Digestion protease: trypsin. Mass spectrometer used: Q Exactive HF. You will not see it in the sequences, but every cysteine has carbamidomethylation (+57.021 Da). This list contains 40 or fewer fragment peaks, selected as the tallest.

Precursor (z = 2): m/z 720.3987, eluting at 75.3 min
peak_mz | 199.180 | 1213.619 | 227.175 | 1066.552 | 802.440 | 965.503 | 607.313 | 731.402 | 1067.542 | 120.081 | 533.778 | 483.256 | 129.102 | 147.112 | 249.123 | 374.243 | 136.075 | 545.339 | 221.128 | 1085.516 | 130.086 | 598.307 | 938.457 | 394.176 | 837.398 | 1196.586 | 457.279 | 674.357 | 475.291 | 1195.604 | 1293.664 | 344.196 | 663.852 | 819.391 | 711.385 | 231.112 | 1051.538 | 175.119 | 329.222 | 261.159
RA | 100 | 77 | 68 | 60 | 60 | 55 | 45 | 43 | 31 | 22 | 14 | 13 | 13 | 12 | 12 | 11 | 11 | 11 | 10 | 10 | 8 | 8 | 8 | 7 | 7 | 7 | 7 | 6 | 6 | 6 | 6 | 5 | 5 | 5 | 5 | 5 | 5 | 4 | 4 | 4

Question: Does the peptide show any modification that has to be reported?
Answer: No.

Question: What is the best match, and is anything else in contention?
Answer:
* LIFTYAGERLEK - 99%

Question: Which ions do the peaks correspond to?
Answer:
- y1 +K, 147.112
- y4 +RLE, 545.339
- y6 +GE, 731.402
- y7 +A, 802.440
- y8 +Y, 965.503
- y8++, 483.256
- y9 +T, 1066.552
- y9++, 533.778
- y10 +F, 1213.619
- y10++, 607.313
- y11++ +I, 663.852
- b2 +LI, 227.175
- b3 +F, 374.243
- b4 +T, 475.291
- y1-H2O, 129.102
- y1-NH3, 130.086
- y10-H2O, 1195.604
- y10-NH3, 1196.586
- y10-H2O++, 598.307
- b4-H2O, 457.279
- a2, 199.180
- precursor-H2O++, 711.385
- internal FT-CO, 221.128
- internal FT-H2O, 231.112
- internal FT, 249.123
- internal IF, 261.159
- imm(F), 120.081
- imm(Y), 136.075

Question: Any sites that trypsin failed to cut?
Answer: Yes: after R9 (1 in all).

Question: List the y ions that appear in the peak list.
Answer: y1, y4, y6, y7, y8, y9, y10 and y11.